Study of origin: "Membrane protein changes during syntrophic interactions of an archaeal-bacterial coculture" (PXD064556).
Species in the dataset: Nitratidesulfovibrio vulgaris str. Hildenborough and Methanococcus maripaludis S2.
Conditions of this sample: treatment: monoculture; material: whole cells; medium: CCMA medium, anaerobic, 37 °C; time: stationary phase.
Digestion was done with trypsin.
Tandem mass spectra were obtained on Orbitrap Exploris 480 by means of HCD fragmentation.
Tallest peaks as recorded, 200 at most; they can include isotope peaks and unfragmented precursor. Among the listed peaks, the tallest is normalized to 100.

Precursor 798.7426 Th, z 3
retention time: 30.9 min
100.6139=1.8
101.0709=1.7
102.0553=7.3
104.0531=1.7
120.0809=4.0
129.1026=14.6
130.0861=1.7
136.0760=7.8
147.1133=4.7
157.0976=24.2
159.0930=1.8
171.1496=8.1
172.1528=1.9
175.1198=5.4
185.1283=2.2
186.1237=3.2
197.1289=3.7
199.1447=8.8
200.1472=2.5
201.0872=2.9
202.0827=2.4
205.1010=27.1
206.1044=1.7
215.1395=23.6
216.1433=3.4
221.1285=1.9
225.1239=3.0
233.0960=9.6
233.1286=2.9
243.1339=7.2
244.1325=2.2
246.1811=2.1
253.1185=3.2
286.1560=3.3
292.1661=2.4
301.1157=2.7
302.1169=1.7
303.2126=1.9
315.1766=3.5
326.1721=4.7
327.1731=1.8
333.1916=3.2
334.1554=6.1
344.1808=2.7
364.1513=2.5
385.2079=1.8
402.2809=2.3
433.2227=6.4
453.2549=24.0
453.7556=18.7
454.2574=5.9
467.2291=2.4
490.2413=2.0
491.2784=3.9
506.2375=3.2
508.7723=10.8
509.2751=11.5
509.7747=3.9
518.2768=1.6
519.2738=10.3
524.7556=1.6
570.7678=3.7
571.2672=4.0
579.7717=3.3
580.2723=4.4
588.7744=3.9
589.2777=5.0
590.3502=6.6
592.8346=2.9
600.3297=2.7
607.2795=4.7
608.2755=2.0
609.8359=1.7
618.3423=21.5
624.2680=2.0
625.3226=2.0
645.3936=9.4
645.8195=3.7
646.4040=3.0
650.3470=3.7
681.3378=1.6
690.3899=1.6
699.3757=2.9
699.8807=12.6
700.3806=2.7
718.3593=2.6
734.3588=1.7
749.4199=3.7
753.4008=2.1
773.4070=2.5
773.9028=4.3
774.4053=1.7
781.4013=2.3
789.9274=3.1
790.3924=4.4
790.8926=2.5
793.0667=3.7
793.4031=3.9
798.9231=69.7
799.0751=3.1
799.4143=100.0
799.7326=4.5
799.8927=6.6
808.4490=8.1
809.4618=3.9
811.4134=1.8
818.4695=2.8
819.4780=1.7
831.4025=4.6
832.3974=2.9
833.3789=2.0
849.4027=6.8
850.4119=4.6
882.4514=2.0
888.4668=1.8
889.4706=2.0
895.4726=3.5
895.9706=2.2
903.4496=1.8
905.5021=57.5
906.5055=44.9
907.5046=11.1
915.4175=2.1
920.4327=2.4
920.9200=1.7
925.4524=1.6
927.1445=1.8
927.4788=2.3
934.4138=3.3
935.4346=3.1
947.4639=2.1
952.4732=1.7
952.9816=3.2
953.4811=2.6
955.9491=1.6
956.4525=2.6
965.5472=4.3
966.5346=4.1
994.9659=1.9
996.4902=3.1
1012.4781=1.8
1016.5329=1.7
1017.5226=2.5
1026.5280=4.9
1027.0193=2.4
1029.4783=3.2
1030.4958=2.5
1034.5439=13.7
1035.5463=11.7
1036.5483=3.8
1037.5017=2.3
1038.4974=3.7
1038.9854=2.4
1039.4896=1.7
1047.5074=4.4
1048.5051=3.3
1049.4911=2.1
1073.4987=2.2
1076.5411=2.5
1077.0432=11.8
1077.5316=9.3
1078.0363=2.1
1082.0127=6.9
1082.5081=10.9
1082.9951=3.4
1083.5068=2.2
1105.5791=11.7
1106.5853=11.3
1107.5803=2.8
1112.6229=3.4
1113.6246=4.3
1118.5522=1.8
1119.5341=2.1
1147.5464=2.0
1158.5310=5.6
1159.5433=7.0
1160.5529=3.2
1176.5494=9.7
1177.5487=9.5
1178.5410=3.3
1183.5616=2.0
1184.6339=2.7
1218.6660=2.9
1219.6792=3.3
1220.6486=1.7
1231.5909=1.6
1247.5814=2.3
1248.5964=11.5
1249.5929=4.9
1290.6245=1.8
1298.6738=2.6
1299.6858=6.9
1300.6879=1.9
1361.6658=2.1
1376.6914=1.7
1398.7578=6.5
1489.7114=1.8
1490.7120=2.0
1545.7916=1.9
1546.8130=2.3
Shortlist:
#1 EITFDKDPTELAEPYGWVKR [secure]
Error: +6.5 ppm | Matched intensity: 41% | Protein match: Type-2 serine--tRNA ligase (serS, O30520) | Organism: Methanococcus maripaludis | Stretches of unproven order: E1-I2, D5-D7, P8-T9, G16-W17
Fragment annotation: 175.1198 (y1) | 303.2126 (y2) | 402.2809 (y3) | 645.3936 (y5) | 808.4490 (y6) | 905.5021 (y7) | 453.2549 (y7^2+) | 1034.5439 (y8) | 1105.5791 (y9) | 1218.6660 (y10) | 609.8359 (y10^2+) | 1545.7916 (y13) | 773.4070 (y13^2+) | 952.4732 (y16^2+) | 1076.5411 (y18^2+) | 243.1339 (b2) | 344.1808 (b3) | 849.4027 (b7) | 1047.5074 (b9) | 1176.5494 (b10) | 588.7744 (b10^2+) | 1489.7114 (b13) | 888.4668 (y7-NH3) | 1016.5329 (y8-H2O) | 1017.5226 (y8-NH3) | 508.7723 (y8-H2O^2+) | 225.1239 (b2-H2O) | 326.1721 (b3-H2O) | 1029.4783 (b9-H2O) | 1158.5310 (b10-H2O) | 579.7717 (b10-H2O^2+) | 1037.5017 (b18-H2O^2+) | 102.0553 (a1) | 215.1395 (a2) | 793.0667 (parent-NH3^3+) | 364.1513 (internal-TFD) | 506.2375 (internal-YGWV) | 120.0809 (Imm-F) | 136.0760 (Imm-Y) | 159.0930 (Imm-W) | 216.1433 (a2 13C) | 327.1731 (b3-H2O 13C) | 453.7556 (y7^2+ 13C) | 454.2574 (y7^2+ 13C2) | 509.2751 (y8-H2O^2+ 13C) | 509.7747 (y8-H2O^2+ 13C2) | 580.2723 (b10-H2O^2+ 13C) | 589.2777 (b10^2+ 13C) | 773.9028 (y13^2+ 13C) | 774.4053 (y13^2+ 13C2) | 793.4031 (parent-NH3^3+ 13C) | 850.4119 (b7 13C) | 889.4706 (y7-NH3 13C) | 906.5055 (y7 13C) | 907.5046 (y7 13C2) | 952.9816 (y16^2+ 13C) | 953.4811 (y16^2+ 13C2) | 1035.5463 (y8 13C) | 1036.5483 (y8 13C2) | 1048.5051 (b9 13C) | 1106.5853 (y9 13C) | 1107.5803 (y9 13C2) | 1159.5433 (b10-H2O 13C) | 1160.5529 (b10-H2O 13C2) | 1177.5487 (b10 13C) | 1219.6792 (y10 13C) | 1490.7120 (b13 13C)